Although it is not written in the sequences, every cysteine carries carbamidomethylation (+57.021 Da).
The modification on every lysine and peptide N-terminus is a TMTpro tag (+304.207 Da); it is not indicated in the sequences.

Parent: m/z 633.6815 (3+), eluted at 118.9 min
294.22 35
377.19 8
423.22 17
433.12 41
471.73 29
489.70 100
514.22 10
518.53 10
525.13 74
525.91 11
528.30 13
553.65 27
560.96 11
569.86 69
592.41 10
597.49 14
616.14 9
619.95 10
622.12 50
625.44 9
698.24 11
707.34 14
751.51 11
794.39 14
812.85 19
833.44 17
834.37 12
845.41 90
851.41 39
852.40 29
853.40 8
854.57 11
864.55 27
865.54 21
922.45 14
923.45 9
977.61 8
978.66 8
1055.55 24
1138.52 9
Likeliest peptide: IFWLLAGSDSQTTR [fairly confident]
Modifications: only the fixed ones; Molecular formula: C80[13C]7H136N20[15N]2O25; Monoisotopic mass: 1898.0223 Da; Mass error: +0.2 ppm; Explained intensity: 33%; Bond coverage: 10 of 13; Measured neutral mass: 1898.023 Da
Fragment assignments: 525.13 (b6(2+)), 851.41 (y8), 864.55 (b4), 553.65 (b7(2+)), 812.85 (b12(2+)), 833.44 (y8-H2O), 794.39 (y7), 707.34 (y6), 922.45 (y9), 698.24 (b10(2+)), 751.51 (b3), 592.41 (y5), 518.53 (y10(2+)), 923.45 (y9+i), 377.19 (y3), 977.61 (b5)

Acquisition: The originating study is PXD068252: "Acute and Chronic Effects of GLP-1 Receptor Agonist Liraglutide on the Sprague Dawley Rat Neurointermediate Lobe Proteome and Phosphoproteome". Species of origin: Rattus norvegicus. Sample details: material: neurointermediate lobe of pituitary; strain: Sprague Dawley; fraction: 12. The sample was digested using trypsin. Mass spectrometer Orbitrap Fusion Lumos, fragmentation CID. Fragment tolerance: 0.5 m/z.